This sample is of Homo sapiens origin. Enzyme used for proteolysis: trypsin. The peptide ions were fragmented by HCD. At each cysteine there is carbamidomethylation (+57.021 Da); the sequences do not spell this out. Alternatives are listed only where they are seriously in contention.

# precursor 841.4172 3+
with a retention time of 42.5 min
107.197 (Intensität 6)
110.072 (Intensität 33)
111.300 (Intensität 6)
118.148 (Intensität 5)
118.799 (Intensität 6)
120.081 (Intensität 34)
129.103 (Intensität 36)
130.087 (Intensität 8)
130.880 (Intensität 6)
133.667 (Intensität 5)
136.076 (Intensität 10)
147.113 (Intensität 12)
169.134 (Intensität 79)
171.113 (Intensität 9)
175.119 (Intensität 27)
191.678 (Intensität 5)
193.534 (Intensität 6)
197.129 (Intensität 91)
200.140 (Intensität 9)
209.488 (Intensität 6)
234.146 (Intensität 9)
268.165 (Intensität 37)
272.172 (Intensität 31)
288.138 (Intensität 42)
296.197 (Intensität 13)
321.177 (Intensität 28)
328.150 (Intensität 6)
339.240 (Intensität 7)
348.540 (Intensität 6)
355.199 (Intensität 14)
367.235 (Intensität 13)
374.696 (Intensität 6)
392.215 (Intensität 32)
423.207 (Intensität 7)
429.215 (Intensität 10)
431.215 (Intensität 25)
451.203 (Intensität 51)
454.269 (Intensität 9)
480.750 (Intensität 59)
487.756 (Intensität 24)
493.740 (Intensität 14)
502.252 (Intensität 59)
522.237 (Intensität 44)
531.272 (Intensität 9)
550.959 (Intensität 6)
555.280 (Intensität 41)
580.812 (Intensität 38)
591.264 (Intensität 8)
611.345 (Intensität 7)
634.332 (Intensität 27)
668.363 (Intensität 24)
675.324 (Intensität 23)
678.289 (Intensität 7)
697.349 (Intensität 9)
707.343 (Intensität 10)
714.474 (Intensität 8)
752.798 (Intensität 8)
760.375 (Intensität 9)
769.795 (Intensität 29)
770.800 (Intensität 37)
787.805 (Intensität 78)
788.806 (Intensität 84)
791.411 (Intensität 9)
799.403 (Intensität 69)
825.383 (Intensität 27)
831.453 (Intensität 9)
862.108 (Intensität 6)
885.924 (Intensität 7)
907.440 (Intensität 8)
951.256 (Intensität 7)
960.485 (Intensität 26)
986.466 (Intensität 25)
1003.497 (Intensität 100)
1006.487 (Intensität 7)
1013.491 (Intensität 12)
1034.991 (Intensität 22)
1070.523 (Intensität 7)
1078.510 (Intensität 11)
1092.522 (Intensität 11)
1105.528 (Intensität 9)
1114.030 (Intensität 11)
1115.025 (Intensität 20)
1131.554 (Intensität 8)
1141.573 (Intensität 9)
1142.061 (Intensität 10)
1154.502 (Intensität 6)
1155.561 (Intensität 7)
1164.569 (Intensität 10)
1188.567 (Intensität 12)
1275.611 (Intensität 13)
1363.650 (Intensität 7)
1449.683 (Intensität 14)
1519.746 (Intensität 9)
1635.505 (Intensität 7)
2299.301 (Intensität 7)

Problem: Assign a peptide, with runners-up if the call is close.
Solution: VPVASPSAHNISSSGGAPDR(cit)TNFPR [confident]

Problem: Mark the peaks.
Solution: 110.072 Imm-H | 120.081 Imm-F | 169.134 a2 | 171.113 int(VA) | 175.119 y1 | 197.129 b2 | 268.165 int(PVA) | 272.172 y2 | 296.197 b3 | 339.240 a4 | 355.199 int(PVAS) | 367.235 b4 | 454.269 b5 | 480.750 b10^2 | 493.740 y8-NH3^2 | 502.252 y8^2 | 580.812 b12^2 | 634.332 y5 | 760.375 b17^2 | 791.411 y6 | 907.440 y17^2 | 960.485 b10 | 986.466 y19^2 | 1003.497 y8 | 1034.991 y20^2 | 1078.510 y21^2 | 1105.528 y22-NH3^2 | 1114.030 y22^2 | 1131.554 y10 | 1188.567 y11 | 1275.611 y12 | 1449.683 y14 | 1519.746 b17

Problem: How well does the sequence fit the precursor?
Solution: Against the calculated m/z of 841.4176, the error is -0.5 ppm.

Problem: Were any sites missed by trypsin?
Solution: None were missed.

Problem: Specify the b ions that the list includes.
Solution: b2, b3, b4, b5, b10, b12 and b17.